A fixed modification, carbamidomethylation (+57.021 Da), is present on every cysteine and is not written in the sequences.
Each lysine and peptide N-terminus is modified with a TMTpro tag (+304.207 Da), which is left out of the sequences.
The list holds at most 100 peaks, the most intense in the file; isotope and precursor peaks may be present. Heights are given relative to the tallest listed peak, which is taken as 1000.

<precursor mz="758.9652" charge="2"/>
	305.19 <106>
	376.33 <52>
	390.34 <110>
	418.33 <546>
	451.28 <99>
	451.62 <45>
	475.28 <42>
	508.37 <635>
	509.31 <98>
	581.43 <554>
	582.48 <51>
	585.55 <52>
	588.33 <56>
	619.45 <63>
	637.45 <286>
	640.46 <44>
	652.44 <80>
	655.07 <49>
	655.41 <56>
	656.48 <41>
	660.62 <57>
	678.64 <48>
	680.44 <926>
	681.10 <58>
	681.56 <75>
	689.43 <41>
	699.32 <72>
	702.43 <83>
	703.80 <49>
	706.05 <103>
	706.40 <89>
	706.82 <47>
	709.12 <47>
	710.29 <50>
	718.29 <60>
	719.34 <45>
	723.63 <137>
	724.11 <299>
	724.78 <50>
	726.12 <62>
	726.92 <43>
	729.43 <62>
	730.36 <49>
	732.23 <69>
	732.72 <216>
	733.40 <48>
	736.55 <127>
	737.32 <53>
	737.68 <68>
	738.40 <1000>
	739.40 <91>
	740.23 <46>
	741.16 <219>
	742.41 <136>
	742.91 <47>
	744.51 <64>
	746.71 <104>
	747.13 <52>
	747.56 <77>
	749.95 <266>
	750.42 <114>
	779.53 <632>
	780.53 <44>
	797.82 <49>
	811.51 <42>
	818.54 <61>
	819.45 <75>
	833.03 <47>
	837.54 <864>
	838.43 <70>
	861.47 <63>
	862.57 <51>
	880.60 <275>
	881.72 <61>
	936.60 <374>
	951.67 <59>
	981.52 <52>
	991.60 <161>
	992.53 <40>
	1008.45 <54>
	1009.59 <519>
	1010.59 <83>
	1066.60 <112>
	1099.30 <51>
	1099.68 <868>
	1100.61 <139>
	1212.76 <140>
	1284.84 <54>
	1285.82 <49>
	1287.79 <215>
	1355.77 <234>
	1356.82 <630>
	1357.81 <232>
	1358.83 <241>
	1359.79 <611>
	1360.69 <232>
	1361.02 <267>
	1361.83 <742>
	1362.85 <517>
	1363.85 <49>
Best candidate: LYVVTEGK
Certainty: secure
PTMs: only the fixed ones
Elemental formula: C58[13C]14H119N11[15N]4O19
Precursor mass error: +0.0 ppm
Intensity explained: 52%
Order taken from the database: none
Fragment ions:
a1 390.34
b1 418.33
y1 451.28
y2 508.37
y2 isotope 509.31
b2 581.43
b2 isotope 582.48
y3-H2O 619.45
y3 637.45
a3 652.44
b3 680.44
y4 738.40
y4 isotope 739.40
parent-H2O 2+ 749.95
b4 779.53
b4 isotope 780.53
y5-H2O 819.45
y5 837.54
y5 isotope 838.43
b5 880.60
b5 isotope 881.72
y6 936.60
b6-H2O 991.60
b6-H2O isotope 992.53
b6 1009.59
b6 isotope 1010.59
b7 1066.60
y7 1099.68
y7 isotope 1100.61

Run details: Taxonomy: Streptomyces formicae. Recorded for this sample: material: whole-cell biomass; medium: SFM agar; time: 5 days growth. Enzyme used for proteolysis: trypsin. Acquisition: CID on Orbitrap Eclipse. The fragment scans are low resolution (about ±0.5 m/z).